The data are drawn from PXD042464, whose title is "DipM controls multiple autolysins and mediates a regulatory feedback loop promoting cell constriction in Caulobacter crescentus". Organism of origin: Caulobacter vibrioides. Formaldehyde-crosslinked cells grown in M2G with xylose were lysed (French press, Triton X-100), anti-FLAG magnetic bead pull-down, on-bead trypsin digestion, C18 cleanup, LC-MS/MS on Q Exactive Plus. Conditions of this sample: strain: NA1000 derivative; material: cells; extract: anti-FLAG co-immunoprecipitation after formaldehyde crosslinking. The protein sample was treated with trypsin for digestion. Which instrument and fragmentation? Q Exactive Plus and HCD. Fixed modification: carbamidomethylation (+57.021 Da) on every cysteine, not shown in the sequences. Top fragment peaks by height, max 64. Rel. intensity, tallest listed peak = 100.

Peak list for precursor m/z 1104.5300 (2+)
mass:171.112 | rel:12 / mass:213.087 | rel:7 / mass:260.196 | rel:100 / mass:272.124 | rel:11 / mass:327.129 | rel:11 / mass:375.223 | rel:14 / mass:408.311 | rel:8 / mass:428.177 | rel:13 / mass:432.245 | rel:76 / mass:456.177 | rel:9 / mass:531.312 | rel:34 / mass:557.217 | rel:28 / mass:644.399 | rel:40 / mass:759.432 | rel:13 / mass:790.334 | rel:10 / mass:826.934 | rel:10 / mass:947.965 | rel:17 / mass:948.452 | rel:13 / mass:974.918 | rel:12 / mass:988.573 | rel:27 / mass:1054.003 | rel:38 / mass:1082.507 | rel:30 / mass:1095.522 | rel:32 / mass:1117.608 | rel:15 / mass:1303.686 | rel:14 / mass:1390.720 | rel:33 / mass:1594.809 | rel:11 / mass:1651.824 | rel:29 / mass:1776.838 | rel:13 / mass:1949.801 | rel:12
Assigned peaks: 171.112 is a2, 213.087 is internal-PD, 260.196 is y2, 272.124 is internal-VGD, 327.129 is internal-PDN, 375.223 is y3, 428.177 is b4, 432.245 is y4, 531.312 is y5, 557.217 is b5, 644.399 is y6, 759.432 is y7, 947.965 is y17(2+), 974.918 is b18(2+), 988.573 is y9, 1054.003 is y19(2+), 1095.522 is precursor-H2O(2+), 1117.608 is y10, 1303.686 is y11, 1390.720 is y12, 1594.809 is y14, 1651.824 is y15
Possible peptides:
1. TPDNEGGFSWEKTDLVGDLK, secure
Modified residues: none; Chemical formula: C97H146N24O35; Precursor mass error: +3.3 ppm; Explained intensity: 85%; Cleavages seen: 15 of 19; Source protein: Methionine adenosyltransferase (metK, A0A0H3C5U2); Position in protein: 385-404; Observed mass: 2207.045 Da